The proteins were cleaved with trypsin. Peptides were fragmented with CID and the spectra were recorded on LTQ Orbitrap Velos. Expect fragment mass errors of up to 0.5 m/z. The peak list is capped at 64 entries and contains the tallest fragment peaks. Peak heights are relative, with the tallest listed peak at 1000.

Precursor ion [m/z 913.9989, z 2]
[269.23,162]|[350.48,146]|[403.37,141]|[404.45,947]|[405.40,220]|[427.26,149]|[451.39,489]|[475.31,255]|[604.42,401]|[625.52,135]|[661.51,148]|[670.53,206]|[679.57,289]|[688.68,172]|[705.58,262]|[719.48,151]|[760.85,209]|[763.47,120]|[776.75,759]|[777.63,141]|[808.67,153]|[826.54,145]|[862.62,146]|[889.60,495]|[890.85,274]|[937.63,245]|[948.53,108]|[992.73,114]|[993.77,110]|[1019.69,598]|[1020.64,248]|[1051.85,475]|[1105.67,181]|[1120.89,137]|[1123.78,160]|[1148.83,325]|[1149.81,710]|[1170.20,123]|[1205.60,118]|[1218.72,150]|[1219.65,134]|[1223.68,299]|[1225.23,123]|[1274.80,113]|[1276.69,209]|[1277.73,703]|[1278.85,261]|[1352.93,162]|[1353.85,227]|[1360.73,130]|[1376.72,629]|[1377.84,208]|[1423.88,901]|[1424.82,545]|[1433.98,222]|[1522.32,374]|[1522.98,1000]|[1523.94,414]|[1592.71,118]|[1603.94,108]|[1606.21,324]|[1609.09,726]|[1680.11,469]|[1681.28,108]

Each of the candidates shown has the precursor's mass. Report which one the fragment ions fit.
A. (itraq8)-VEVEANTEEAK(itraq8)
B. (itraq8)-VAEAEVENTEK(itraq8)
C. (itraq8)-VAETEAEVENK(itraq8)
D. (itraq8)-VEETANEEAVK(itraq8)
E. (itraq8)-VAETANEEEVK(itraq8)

Pick E, (itraq8)-VAETANEEEVK(itraq8). In terms of matched b and y ions, the counts are 4 for A, 8 for B, 10 for C, 8 for D and 18 for E.

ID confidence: firm
Identified fragments: 404.45 b1 | 405.40 b1 iso1 | 451.39 y1 | 475.31 b2 | 604.42 b3 | 661.51 y3-H2O | 679.57 y3 | 705.58 b4 | 776.75 b5 | 777.63 b5 iso1 | 808.67 y4 | 862.62 a6 | 937.63 y5 | 1019.69 b7 | 1020.64 b7 iso1 | 1051.85 y6 | 1105.67 y7-NH3 | 1148.83 b8 | 1223.68 y8 | 1277.73 b9 | 1278.85 b9 iso1 | 1352.93 y9 | 1376.72 b10 | 1377.84 b10 iso1 | 1423.88 y10 | 1424.82 y10 iso1